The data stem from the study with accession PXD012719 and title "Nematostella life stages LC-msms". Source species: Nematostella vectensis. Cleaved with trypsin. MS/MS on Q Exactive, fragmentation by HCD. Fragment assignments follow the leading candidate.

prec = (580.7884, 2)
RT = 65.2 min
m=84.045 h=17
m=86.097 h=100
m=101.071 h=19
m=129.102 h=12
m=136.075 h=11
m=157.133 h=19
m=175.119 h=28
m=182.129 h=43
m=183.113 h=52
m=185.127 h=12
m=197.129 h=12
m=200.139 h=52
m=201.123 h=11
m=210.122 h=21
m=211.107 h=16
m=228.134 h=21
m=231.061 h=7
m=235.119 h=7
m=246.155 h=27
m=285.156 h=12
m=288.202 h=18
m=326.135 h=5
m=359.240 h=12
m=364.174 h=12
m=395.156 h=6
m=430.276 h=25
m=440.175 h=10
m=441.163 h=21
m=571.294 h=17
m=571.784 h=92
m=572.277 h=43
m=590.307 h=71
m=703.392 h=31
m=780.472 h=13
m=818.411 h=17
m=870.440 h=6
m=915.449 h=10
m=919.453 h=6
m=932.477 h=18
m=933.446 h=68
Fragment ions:
mz,ion
175.119,y(1)
246.155,y(2)
359.240,y(3)
430.276,y(4)
590.307,y(5)
703.392,y(6)
818.411,y(7)
933.446,y(8)
228.134,b(2)
210.122,b(2)-H2O
211.107,b(2)-NH3
326.135,b(3)-NH3
440.175,b(4)-H2O
441.163,b(4)-NH3
101.071,a(1)
200.139,a(2)
571.784,precursor-H2O++
572.277,precursor-NH3++
157.133,AI-CO internal
185.127,AI internal
231.061,DD internal
84.045,immonium Q-NH3
86.097,immonium L/I
Candidates: {"QVDDIC(cam)AIAR": "99%"}
Monoisotopic mass: 1159.5656 Da
Cleavages seen: 8 of 9
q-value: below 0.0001
Observed mass: 1159.562 Da
Residues whose order the peaks leave open: Q1-V2